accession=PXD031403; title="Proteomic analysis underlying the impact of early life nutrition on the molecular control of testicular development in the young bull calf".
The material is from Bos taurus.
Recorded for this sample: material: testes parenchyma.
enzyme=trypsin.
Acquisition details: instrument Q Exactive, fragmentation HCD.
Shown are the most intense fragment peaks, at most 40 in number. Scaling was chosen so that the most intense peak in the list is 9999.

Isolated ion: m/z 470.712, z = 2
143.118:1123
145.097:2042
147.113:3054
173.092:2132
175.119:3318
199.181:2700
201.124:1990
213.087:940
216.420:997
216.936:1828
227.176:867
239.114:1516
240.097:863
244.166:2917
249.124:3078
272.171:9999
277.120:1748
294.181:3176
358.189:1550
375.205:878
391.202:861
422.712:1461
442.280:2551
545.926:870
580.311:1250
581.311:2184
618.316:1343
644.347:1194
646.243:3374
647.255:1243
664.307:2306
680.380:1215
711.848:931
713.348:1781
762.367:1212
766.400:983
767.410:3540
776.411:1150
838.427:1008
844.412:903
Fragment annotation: 175.119 [y1], 249.124 [a2], 272.171 [y2], 277.120 [b2], 664.307 [y5]
Assignment: FEYNDPR (prob. 75%)
Observed mass: 939.409 Da